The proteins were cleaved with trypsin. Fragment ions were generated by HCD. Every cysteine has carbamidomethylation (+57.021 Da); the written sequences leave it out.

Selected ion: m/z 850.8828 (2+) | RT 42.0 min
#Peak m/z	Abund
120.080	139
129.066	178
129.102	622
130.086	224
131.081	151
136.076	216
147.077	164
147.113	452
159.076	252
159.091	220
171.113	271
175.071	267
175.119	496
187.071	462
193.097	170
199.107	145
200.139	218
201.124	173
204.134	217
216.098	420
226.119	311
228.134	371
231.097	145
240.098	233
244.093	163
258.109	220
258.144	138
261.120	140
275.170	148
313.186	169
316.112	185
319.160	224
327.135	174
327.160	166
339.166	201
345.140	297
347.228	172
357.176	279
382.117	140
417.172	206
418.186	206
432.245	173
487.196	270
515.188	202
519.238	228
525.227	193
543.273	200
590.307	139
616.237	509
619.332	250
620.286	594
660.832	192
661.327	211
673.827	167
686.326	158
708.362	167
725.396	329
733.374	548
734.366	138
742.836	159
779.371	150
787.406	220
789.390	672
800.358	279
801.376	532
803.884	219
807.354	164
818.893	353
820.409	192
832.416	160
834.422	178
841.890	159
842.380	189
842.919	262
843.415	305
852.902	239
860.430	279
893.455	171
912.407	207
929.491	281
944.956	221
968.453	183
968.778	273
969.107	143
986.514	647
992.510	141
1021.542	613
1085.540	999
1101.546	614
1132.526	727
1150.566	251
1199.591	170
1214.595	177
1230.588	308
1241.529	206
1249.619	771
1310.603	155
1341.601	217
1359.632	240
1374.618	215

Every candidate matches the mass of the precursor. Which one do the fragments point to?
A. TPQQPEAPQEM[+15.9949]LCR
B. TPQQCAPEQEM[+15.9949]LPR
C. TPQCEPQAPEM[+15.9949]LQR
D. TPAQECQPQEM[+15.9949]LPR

C, TPQCEPQAPEM[+15.9949]LQR. Totals of matched b and y ions: 5 for A, 7 for B, 12 for C and 5 for D.

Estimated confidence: 0.90
Annotation: a2 = 171.113, y1 = 175.119, b2 = 199.107, b3 = 327.160, b4 = 487.196, PQCE internal = 515.188, y9^2+ = 543.273, b5 = 616.237, y6-CH4SO = 725.396, y12-H2O^2+ = 742.836, y6 = 789.390, y13^2+ = 800.358, precursor-CH4SO^2+ = 818.893, precursor-H2O^2+ = 841.890, precursor-NH3^2+ = 842.380, y7 = 860.430, y9-CH4SO = 1021.542, y9 = 1085.540, y10 = 1214.595, y11 = 1374.618